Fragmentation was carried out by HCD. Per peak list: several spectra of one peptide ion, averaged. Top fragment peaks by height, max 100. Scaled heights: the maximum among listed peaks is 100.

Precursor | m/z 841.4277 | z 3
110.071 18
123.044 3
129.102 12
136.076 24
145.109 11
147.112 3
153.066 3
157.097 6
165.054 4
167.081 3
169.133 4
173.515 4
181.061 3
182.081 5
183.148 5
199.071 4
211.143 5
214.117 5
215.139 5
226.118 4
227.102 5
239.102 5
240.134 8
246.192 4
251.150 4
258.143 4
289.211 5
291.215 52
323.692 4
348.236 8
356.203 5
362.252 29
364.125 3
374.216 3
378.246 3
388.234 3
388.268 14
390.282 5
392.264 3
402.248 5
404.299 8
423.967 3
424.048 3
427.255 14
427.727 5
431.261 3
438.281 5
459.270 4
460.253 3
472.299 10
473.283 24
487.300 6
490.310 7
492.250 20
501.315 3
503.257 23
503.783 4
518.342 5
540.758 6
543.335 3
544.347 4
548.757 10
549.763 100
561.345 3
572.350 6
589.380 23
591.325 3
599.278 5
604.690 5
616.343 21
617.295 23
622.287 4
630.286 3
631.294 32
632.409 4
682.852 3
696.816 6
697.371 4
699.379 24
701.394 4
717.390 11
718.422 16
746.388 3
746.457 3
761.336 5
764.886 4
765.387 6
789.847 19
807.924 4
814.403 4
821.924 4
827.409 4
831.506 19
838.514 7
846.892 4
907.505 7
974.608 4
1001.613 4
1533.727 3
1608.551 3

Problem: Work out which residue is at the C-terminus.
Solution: It is lysine (K).

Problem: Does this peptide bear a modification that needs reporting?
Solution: Yes. Modification list: an iTRAQ 4-plex tag on the N-terminus and an iTRAQ 4-plex tag on K20.

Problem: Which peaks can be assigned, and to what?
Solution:
291.215,y1
362.252,y2
490.310,y3
589.380,y4
718.422,y5
831.506,y6
1001.613,y8
374.216,b3
503.257,b4
616.343,b5
717.390,b6
427.727,b7++
492.250,b8++
549.763,b9++
631.294,b10++
696.816,b11++
761.336,b12++
789.847,b13++
472.299,y3-H2O
473.283,y3-NH3
572.350,y4-NH3
701.394,y5-NH3
356.203,b3-H2O
699.379,b6-H2O
540.758,b9-H2O++
622.287,b10-H2O++
215.139,int(LT)
110.071,imm H
136.076,imm Y
145.109,cleaved tag

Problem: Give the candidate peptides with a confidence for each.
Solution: (+144.10)-GATELTHEDYMEGILEVQAK(+144.10), probability 99%